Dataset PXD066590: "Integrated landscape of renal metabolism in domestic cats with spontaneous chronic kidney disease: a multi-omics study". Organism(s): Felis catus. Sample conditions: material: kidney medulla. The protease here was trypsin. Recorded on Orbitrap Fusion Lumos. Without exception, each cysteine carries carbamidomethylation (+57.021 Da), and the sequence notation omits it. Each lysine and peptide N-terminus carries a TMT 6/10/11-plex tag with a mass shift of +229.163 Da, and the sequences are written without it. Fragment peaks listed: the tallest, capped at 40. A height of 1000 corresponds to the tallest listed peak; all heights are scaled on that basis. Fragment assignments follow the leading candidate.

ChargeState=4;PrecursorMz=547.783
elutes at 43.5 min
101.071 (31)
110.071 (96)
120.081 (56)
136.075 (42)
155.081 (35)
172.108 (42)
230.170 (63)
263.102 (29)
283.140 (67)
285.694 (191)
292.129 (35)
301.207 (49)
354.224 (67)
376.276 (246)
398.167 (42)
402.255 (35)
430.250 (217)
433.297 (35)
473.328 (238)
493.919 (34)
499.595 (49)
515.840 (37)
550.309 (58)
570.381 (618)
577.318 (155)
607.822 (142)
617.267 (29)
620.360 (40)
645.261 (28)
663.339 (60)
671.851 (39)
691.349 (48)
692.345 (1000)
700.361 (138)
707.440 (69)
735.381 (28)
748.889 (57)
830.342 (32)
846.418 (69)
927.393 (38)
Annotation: 101.071 (imm Q) | 110.071 (imm H) | 120.081 (imm F) | 136.075 (imm Y) | 155.081 (internal-PG) | 230.170 (intact tag) | 263.102 (internal-FD) | 283.140 (internal-PGQ) | 285.694 (y3^2+) | 292.129 (internal-YQ) | 301.207 (b1) | 354.224 (y4^2+) | 376.276 (y1) | 398.167 (internal-DPGQ) | 402.255 (a2) | 430.250 (b2) | 473.328 (y2) | 499.595 (y11^3+) | 550.309 (y7^2+) | 570.381 (y3) | 577.318 (b3) | 607.822 (y8^2+) | 663.339 (y9-NH3^2+) | 671.851 (y9^2+) | 691.349 (y10-H2O^2+) | 692.345 (b4) | 700.361 (y10^2+) | 707.440 (y4) | 748.889 (y11^2+) | 846.418 (b6)
Candidates, best first:
1) AEFDPGQDTYQHPPK	0.99
Elemental formula: C93[13C]8H148N22[15N]2O30
Calculated mass: 2187.1002 Da
Intensity explained: 92%
Bonds covered: 12 of 14
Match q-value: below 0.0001
Species: Felis catus
Residues whose order the peaks leave open: T9-Q11